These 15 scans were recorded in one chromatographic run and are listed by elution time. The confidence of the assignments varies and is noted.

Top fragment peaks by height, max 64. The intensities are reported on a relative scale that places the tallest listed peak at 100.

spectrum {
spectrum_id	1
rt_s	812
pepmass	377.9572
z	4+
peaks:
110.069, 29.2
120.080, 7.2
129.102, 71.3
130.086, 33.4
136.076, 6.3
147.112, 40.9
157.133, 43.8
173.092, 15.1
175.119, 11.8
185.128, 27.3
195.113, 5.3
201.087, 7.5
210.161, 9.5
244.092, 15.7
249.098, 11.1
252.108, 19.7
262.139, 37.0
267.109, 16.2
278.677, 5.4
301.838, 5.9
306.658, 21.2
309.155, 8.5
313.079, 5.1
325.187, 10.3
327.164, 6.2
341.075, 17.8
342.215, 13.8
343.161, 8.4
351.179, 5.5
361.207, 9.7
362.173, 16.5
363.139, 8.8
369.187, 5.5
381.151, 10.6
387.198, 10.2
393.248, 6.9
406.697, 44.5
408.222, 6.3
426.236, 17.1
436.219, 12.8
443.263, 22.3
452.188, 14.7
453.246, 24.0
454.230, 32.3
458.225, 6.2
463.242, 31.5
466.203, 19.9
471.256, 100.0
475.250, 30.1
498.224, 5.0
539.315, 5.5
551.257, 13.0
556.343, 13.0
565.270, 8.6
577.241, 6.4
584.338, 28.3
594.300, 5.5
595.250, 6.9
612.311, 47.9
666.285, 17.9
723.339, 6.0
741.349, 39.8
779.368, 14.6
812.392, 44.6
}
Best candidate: KVNEILAEHNVDK (very strong, 99%)
Peak annotations:
110.07 imm H
129.10 y1-H2O
130.09 y1-NH3
147.11 y1
157.13 internal-LA-CO
173.09 internal-AE-CO
185.13 internal-LA
201.09 internal-AE
210.16 b2-H2O
244.09 internal-NE
249.10 internal-EH-H2O
252.11 internal-HN
262.14 y2
267.11 internal-EH
306.66 y5²⁺
325.19 b3-NH3
342.22 b3
343.16 internal-VNE
351.18 internal-HNV
361.21 y3
362.17 y6-H2O²⁺
363.14 internal-EHN-H2O
381.15 internal-EHN
406.70 y7²⁺
443.26 a4
452.19 internal-AEHN
453.25 b4-H2O
454.23 b4-NH3
458.23 y4-NH3
463.24 y8²⁺
466.20 internal-HNVD
471.26 b4
475.25 y4
556.34 a5
584.34 b5
594.30 y5-H2O
612.31 y5
723.34 y6-H2O
741.35 y6
812.39 y7

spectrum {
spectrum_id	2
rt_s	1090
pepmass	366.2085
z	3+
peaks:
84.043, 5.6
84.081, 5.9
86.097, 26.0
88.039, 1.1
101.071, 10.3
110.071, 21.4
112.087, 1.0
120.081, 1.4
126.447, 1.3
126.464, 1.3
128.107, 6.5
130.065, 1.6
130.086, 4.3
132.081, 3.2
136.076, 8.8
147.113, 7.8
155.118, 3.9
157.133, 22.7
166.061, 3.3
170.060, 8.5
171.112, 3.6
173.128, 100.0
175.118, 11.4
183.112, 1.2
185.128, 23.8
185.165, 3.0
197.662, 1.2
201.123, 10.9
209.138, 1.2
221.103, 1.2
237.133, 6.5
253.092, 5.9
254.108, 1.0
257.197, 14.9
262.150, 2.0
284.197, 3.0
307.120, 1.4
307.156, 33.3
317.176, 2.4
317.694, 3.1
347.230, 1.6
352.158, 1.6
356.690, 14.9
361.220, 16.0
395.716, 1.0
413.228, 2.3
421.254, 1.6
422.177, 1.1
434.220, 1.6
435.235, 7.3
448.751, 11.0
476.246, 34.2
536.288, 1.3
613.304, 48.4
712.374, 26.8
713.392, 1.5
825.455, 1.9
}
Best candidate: TVALVHDVSR (very strong, 99%)
Peak annotations:
86.10 imm L/I
88.04 imm D
110.07 imm H
112.09 imm R-NH3
157.13 internal-AL-CO
171.11 internal-VA
173.13 a2
175.12 y1
183.11 b2-H2O
185.13 internal-AL
201.12 b2
209.14 internal-VH-CO
237.13 internal-VH
253.09 internal-HD
262.15 y2
284.20 internal-VAL
307.16 y5²⁺
356.69 y6²⁺
361.22 y3
413.23 y7²⁺
421.25 internal-ALVH
448.75 y8²⁺
476.25 y4
613.30 y5
712.37 y6
825.46 y7

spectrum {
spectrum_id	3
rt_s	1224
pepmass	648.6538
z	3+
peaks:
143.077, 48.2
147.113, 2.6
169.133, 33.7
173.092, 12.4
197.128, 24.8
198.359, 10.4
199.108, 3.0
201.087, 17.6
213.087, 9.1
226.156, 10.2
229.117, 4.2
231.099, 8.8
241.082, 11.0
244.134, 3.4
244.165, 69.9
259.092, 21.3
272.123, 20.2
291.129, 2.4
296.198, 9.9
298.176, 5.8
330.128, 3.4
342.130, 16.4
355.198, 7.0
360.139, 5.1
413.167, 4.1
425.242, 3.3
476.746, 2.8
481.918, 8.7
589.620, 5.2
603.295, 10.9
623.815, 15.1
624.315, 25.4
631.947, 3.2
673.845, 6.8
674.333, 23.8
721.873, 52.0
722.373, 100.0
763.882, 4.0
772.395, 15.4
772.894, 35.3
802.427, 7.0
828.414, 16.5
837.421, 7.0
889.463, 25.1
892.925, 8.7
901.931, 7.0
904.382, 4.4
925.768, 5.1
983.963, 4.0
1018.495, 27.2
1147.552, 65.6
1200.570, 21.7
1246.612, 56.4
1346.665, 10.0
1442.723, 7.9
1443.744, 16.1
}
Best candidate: AAEETPVVEESKATEEPK (very strong, 99%)
Peak annotations:
147.11 y1
169.13 internal-PV-CO
173.09 internal-AT
197.13 internal-PV
199.11 internal-TP
201.09 internal-AE
213.09 internal-ET-H2O
226.16 y2-H2O
229.12 internal-VE
231.10 internal-ET
241.08 internal-EE-H2O
244.17 y2
259.09 internal-EE
272.12 b3
296.20 internal-PVV
298.18 internal-TPV
330.13 internal-AEE
342.13 internal-EET-H2O
355.20 y3-H2O
360.14 internal-EET
603.30 y5
623.82 y11²⁺
674.33 y6
721.87 y13²⁺
763.88 y14-NH3²⁺
772.40 y14²⁺
802.43 y7
828.41 y15-NH3²⁺
889.46 y8
892.93 y16-NH3²⁺
1018.50 y9
1147.55 y10
1246.61 y11

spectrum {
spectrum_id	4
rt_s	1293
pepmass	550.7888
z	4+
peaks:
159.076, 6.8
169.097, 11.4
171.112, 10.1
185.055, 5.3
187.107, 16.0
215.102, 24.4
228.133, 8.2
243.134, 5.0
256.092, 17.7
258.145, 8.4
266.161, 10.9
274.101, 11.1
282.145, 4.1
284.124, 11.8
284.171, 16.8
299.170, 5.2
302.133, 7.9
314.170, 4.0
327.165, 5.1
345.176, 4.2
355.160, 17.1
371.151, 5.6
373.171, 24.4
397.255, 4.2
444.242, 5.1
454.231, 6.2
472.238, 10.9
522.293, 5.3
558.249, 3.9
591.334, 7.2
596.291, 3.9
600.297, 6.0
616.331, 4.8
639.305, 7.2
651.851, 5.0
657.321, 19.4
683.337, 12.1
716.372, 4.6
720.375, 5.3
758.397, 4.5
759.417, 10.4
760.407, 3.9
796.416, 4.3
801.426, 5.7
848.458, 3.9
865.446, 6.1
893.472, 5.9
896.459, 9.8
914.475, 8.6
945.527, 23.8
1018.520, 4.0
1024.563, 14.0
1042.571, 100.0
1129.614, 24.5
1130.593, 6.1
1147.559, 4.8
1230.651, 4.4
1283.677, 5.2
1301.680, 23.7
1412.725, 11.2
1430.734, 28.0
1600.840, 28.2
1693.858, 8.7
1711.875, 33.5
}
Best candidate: VDSAVQGLEATSPPKEGHIHK (very strong, 99%)
Peak annotations:
159.08 internal-SA
171.11 internal-AV
187.11 a2
215.10 b2
228.13 internal-VQ
243.13 internal-LE
256.09 internal-DSA-H2O
258.15 internal-KE
266.16 y2-H2O
274.10 internal-DSA
282.15 internal-SPP
284.12 b3-H2O
284.17 y2
299.17 internal-AVQ
302.13 b3
314.17 internal-LEA
345.18 a4
355.16 b4-H2O
373.17 b4
397.26 y3
444.24 a5
454.23 b5-H2O
472.24 b5
591.33 y5
600.30 b6
639.31 b7-H2O
657.32 b7
720.38 y6
914.48 y17²⁺
945.53 y8
1018.52 b20-H2O²⁺
1024.56 y9-H2O
1042.57 y9
1129.61 y10
1230.65 y11
1283.68 y12-H2O
1301.68 y12
1412.73 y13-H2O
1430.73 y13
1600.84 y15
1711.88 y16-NH3

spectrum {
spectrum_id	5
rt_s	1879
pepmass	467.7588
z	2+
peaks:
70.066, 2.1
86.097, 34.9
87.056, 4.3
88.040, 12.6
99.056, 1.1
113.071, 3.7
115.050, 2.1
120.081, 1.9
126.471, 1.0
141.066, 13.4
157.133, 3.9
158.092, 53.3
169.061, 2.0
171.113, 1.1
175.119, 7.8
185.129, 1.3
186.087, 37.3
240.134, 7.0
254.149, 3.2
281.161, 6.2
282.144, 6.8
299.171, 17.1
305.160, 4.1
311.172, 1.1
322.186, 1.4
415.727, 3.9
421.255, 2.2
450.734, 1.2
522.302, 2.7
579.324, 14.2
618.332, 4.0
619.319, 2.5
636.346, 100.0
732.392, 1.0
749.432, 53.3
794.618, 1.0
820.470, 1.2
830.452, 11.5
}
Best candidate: NALGGTVFR (very strong, 99%)
Peak annotations:
86.10 imm L/I
87.06 a1
115.05 internal-GG
120.08 imm F
157.13 internal-AL-CO
158.09 a2
169.06 b2-NH3
171.11 internal-LG
175.12 y1
185.13 internal-AL
186.09 b2
281.16 b3-H2O
282.14 b3-NH3
299.17 b3
305.16 y2-NH3
322.19 y2
421.26 y3
522.30 y4
579.32 y5
618.33 y6-H2O
619.32 y6-NH3
636.35 y6
749.43 y7
820.47 y8

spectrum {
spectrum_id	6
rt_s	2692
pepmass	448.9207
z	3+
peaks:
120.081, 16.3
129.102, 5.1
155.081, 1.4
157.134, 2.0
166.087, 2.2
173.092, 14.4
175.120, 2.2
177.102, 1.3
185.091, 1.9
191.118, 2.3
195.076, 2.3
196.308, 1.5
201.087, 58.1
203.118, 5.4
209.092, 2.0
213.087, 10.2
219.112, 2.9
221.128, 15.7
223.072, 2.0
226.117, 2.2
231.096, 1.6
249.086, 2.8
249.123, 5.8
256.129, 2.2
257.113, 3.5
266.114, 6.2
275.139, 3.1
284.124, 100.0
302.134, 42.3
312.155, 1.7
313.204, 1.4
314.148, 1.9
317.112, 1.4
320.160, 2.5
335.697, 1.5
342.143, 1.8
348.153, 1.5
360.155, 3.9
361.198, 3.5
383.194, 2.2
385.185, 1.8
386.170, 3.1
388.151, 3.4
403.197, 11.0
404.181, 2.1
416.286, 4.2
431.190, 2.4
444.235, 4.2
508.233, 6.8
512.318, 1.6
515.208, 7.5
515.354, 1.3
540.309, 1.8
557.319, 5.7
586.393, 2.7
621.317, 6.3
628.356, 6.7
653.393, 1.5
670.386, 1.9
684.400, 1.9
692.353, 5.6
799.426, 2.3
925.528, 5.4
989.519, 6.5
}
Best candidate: LNKPSIALM[Oxidation]WR (strong, 90%)
Peak annotations:
175.12 y1
361.20 y2
444.24 y3-CH4SO
508.23 y3
512.32 a5
540.31 b5
557.32 y4-CH4SO
621.32 y4
628.36 y5-CH4SO
653.39 b6
692.35 y5
925.53 y8-CH4SO
989.52 y8

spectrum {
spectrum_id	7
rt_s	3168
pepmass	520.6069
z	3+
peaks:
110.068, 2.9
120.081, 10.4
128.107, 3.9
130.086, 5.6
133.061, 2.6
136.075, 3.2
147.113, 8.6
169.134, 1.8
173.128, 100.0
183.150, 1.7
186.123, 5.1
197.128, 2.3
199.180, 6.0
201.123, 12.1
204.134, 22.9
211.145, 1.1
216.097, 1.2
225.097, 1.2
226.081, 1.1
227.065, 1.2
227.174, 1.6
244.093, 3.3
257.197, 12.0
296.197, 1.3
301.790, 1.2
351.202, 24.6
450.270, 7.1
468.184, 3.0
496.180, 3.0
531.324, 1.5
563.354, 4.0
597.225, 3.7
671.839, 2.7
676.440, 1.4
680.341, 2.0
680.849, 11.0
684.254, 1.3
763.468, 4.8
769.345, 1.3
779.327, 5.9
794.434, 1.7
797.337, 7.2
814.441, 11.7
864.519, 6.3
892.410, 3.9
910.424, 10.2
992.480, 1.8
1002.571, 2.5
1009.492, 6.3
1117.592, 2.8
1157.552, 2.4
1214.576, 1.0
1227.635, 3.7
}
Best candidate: SLDQDHTSLLVFGK (very strong, 99%)
Peak annotations:
120.08 imm F
130.09 y1-NH3
147.11 y1
173.13 a2
186.12 y2-H2O
199.18 internal-LL-CO
201.12 b2
204.13 y2
216.10 internal-DQ-CO
227.17 internal-LL
244.09 internal-DQ
351.20 y3
450.27 y4
496.18 internal-DQDH
563.35 y5
671.84 y12-NH3²⁺
676.44 y6
680.34 y12²⁺
763.47 y7
769.35 a7
779.33 b7-H2O
797.34 b7
864.52 y8
1227.64 y11-NH3

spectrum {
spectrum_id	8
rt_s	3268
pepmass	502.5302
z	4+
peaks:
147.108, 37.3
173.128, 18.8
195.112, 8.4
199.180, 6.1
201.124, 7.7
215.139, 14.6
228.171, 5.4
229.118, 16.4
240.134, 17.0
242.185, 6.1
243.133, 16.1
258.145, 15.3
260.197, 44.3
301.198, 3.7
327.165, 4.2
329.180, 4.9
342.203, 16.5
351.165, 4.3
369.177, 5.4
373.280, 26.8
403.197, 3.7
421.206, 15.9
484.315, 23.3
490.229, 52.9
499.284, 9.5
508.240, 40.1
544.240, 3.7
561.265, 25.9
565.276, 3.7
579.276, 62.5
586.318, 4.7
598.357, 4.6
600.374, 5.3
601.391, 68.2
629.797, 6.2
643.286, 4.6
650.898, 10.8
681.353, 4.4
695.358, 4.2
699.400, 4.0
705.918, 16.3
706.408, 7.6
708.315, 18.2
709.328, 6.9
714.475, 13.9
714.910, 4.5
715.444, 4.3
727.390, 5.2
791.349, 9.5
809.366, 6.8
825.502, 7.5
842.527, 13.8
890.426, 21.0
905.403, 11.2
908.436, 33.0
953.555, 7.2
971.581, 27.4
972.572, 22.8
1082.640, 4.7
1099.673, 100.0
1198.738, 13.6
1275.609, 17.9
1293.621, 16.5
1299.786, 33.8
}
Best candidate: KEYSAETVKEQLVEIIK (very strong, 99%)
Peak annotations:
173.13 internal-TV-CO
201.12 internal-TV
215.14 internal-EI-CO
228.17 internal-VK
229.12 internal-VE
240.13 b2-H2O
242.19 y2-H2O
243.13 internal-EI
258.15 b2
260.20 y2
301.20 y5²⁺
342.20 internal-LVE
373.28 y3
403.20 b3-H2O
421.21 b3
484.32 y4-H2O
490.23 b4-H2O
499.28 internal-KEQL
508.24 b4
561.27 b5-H2O
579.28 b5
601.39 y5
705.92 y12-H2O²⁺
706.41 y12-NH3²⁺
708.32 b6
714.48 y6
714.91 y12²⁺
791.35 b7-H2O
809.37 b7
825.50 y7-NH3
842.53 y7
890.43 b8-H2O
908.44 b8
953.56 y8-H2O
971.58 y8
1082.64 y9-NH3
1099.67 y9
1198.74 y10
1275.61 b11-H2O
1293.62 b11
1299.79 y11

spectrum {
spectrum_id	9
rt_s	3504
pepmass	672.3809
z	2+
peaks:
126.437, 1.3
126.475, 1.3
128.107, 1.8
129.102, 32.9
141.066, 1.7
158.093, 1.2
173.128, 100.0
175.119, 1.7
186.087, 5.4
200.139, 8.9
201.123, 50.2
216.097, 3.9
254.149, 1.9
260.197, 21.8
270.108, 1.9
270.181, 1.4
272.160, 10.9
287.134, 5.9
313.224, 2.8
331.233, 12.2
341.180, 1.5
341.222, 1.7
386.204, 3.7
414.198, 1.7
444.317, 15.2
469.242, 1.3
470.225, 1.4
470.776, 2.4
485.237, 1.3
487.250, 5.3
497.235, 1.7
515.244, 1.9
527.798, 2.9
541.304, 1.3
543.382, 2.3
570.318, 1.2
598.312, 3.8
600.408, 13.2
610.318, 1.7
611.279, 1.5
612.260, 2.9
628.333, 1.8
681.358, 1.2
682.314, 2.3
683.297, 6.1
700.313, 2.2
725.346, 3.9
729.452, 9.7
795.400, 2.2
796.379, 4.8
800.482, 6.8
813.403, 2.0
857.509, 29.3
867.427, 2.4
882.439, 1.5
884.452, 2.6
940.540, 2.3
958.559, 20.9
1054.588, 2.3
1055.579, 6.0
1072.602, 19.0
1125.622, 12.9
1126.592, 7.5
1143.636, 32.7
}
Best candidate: SIANTGAEGVLAKL (very strong, 99%)
Peak annotations:
158.09 internal-AN-CO
173.13 a2
186.09 internal-AN
200.14 internal-AK
201.12 b2
216.10 internal-NT
254.15 b3-H2O
260.20 y2
270.18 internal-GVL
272.16 b3
287.13 internal-ANT
313.22 y3-H2O
331.23 y3
386.20 b4
444.32 y4
469.24 b5-H2O
470.23 b5-NH3
470.78 y10-H2O²⁺
487.25 b5
527.80 y11-H2O²⁺
543.38 y5
598.31 b13-NH3²⁺
600.41 y6
729.45 y7
800.48 y8
857.51 y9
882.44 b10-H2O
940.54 y10-H2O
958.56 y10
1054.59 y11-H2O
1055.58 y11-NH3
1072.60 y11
1125.62 y12-H2O
1143.64 y12

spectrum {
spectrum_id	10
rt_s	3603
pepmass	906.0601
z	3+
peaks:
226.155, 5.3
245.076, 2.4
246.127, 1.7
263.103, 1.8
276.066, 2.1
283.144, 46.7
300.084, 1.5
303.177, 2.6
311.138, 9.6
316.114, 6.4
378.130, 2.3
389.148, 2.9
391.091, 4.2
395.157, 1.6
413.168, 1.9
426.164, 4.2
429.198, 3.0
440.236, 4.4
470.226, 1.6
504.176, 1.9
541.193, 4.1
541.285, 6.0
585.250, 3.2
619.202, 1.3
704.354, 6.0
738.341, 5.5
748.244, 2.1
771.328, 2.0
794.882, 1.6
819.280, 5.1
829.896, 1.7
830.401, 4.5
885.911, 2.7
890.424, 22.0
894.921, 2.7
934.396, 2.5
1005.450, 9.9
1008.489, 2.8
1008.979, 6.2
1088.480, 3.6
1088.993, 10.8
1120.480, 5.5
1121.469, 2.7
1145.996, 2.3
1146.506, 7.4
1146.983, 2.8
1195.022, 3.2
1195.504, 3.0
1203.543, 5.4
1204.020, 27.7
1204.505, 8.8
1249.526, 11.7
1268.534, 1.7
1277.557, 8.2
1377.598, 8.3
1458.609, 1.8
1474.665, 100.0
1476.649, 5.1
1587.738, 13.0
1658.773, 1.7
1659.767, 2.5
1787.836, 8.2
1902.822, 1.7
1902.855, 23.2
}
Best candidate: YFDDC[Carbamidomethyl]IDEALPKEDDWYTHQR (very strong, 99%)
Peak annotations:
226.16 internal-PK
245.08 internal-DE
263.10 internal-FD
276.07 internal-DC[Carbamidomethyl]
283.14 a2
303.18 y2
311.14 b2
316.11 internal-DEA
378.13 internal-FDD
389.15 internal-DC[Carbamidomethyl]I
391.09 internal-DDC[Carbamidomethyl]
426.16 b3
429.20 internal-IDEA
440.24 y3
470.23 internal-PKED
504.18 internal-DDC[Carbamidomethyl]I
541.19 b4
541.29 y4
585.25 internal-PKEDD
704.35 y5
771.33 internal-PKEDDW
829.90 y13²⁺
885.91 y14-NH3²⁺
890.42 y6
1005.45 y7
1008.49 y16²⁺
1088.48 y17²⁺
1120.48 y8
1146.00 y18²⁺
1195.02 y19-NH3²⁺
1249.53 y9
1268.53 y20-NH3²⁺
1377.60 y10
1474.67 y11
1587.74 y12
1658.77 y13
1659.77 y13 iso1
1787.84 y14
1902.86 y15

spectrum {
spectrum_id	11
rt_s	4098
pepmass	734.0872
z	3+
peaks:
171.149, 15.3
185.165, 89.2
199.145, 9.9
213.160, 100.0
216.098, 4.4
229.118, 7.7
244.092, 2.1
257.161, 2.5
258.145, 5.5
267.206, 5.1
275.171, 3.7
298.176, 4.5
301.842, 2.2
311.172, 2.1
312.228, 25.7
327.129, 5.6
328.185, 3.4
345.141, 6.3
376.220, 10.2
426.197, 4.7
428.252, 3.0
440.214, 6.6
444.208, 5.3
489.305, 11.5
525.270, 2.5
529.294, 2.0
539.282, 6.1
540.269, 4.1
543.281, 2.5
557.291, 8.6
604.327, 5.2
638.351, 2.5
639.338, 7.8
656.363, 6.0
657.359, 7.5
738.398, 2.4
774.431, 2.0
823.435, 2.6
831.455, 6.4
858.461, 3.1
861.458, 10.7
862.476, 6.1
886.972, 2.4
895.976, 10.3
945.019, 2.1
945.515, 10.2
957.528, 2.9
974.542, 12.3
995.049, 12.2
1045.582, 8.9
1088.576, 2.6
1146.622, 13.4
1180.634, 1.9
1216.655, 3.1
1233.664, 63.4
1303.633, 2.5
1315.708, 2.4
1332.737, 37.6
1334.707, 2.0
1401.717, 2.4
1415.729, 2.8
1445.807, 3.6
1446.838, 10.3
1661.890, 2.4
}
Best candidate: VLVVENTLVSTALKEDITQK (very strong, 99%)
Peak annotations:
171.15 internal-VV-CO
185.17 a2
199.15 internal-VV
213.16 b2
216.10 internal-NT
229.12 internal-VE
244.09 internal-EN
257.16 y2-H2O
258.15 y2-NH3
275.17 y2
312.23 b3
327.13 internal-ENT-H2O
328.19 internal-VVE
345.14 internal-ENT
376.22 y3
428.25 internal-NTLV
444.21 internal-VENT
489.31 y4
604.33 y5
738.40 b7-NH3
861.46 y7
886.97 y16-NH3²⁺
945.02 y17²⁺
957.53 y8-NH3
974.54 y8
1045.58 y9
1146.62 y10
1216.66 y11-NH3
1233.66 y11
1315.71 y12-NH3
1332.74 y12
1445.81 y13

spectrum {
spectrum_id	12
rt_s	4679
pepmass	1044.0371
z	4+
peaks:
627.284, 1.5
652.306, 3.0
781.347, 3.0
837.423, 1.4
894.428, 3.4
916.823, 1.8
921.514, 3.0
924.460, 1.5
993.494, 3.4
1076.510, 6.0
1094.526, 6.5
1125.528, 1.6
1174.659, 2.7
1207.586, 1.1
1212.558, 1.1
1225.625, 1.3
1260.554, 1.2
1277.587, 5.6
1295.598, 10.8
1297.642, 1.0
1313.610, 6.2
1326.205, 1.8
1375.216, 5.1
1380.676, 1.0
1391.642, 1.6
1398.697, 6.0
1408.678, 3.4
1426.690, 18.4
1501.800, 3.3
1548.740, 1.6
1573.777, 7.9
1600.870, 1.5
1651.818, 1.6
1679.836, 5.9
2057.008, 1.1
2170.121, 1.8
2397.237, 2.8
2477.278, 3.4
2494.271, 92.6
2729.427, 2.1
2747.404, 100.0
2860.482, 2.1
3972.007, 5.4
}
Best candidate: SNPDGRPLSNSSTIPGVPGGILTRPEPPSGLEVLESENFR (strong, 90%)
Peak annotations:
627.28 b6
652.31 y5
781.35 y6
837.42 b8
894.43 y7
924.46 b9
993.49 y8
1125.53 b11
1212.56 b12
1295.60 b13-H2O
1313.61 b13
1398.70 a14
1408.68 b14-H2O
1426.69 b14
1573.78 y14
1679.84 b17
2057.01 y18
2170.12 y19
2397.24 y22
2477.28 y23-NH3
2494.27 y23
2729.43 y26-H2O
2747.40 y26
2860.48 y27
3972.01 y38

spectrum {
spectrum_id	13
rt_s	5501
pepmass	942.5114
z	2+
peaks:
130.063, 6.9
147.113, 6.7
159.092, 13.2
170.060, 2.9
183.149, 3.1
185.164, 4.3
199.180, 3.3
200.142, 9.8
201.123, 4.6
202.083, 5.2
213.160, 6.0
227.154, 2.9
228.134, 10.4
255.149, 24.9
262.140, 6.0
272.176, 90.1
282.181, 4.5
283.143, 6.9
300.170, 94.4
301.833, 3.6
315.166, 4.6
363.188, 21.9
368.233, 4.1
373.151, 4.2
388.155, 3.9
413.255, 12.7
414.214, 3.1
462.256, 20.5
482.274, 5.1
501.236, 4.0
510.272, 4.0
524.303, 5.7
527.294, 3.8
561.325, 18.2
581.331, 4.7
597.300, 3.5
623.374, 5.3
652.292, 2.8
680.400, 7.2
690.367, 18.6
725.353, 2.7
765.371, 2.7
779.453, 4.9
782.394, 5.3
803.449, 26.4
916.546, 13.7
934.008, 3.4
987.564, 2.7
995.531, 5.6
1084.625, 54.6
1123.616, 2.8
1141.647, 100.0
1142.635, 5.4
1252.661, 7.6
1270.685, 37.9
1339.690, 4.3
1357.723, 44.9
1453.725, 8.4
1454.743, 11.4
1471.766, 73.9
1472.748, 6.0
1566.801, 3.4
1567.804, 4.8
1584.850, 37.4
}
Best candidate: WLINSEGPALLEVVTDK (very strong, 99%)
Peak annotations:
147.11 y1
159.09 imm W
201.12 internal-VT
202.08 internal-NS
228.13 internal-IN
262.14 y2
272.18 a2
282.18 internal-PAL
300.17 b2
315.17 internal-INS
363.19 y3
413.26 b3
462.26 y4
510.27 b4-NH3
527.29 b4
561.33 y5
597.30 b5-NH3
623.37 internal-PALLEV
690.37 y6
803.45 y7
987.56 y9
1084.63 y10
1141.65 y11
1270.69 y12
1357.72 y13
1454.74 y14-NH3
1471.77 y14
1584.85 y15

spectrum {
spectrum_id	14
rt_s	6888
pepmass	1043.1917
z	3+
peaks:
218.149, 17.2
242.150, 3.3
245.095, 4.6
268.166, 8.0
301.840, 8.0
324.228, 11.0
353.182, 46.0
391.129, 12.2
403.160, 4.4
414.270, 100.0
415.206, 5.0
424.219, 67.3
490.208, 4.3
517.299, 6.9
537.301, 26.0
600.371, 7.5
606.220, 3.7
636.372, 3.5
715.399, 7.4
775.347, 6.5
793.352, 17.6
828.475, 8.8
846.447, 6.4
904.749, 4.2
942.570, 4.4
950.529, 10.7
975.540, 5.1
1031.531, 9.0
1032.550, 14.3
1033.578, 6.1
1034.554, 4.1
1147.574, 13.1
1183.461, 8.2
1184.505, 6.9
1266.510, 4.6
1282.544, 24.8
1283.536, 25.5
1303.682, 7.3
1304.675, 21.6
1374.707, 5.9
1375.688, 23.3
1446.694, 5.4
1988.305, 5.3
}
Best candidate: [Gln->pyro-Glu]-QIQALVTNVQLAMSNSASEQGQTDLGALEK (strong, 90%)
Peak annotations:
242.15 internal-LGA
353.18 b3
424.22 b4
517.30 y5
537.30 b5
636.37 b6
846.45 y8
950.53 b9
1031.53 y10
1375.69 y13
1446.69 y14

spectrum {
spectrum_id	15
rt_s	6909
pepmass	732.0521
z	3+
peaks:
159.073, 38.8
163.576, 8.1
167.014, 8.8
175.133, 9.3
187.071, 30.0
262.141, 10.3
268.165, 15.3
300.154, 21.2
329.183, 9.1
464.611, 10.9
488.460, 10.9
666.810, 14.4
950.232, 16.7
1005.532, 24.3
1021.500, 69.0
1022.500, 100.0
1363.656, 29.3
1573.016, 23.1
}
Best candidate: DAIFATLVNDLFELNKQDK (weak, 60%)
Peak annotations:
159.07 a2
187.07 b2
262.14 y2
300.15 b3

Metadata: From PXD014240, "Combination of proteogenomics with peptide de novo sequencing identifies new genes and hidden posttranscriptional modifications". The origin of the sample is Sordaria macrospora. The digesting enzyme was trypsin.